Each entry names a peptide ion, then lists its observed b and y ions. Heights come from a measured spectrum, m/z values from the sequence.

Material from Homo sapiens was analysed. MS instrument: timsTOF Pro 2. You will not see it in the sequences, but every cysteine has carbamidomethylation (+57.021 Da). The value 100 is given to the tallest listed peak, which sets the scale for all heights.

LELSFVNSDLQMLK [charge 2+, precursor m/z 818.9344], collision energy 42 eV
243.134 66 b2
260.197 14 y2
356.218 41 b3
391.237 66 y3
443.250 51 b4
519.296 38 y4
590.318 38 b5
632.380 30 y5
689.387 17 b6
747.407 27 y6
803.430 23 b7
834.439 60 y7
890.462 39 b8
948.482 100 y8
1047.550 49 y9
1194.619 32 y10
1246.631 31 b11
1281.651 9 y11
1394.735 10 y12

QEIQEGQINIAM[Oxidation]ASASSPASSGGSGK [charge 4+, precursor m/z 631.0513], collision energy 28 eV
417.701 100 y10^2
747.363 69 y9
834.395 42 y10

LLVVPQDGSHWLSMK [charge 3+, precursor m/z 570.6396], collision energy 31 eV
326.244 14 b3
365.185 11 y3
425.312 16 b4
473.234 10 y8^2
478.269 13 y4
530.748 8 y9^2
594.777 13 y10^2
643.303 100 y11^2
664.349 9 y5
692.838 29 y12^2
742.372 12 y13^2
801.408 11 y6
945.461 12 y8
1060.488 10 y9
1188.547 7 y10
1285.599 11 y11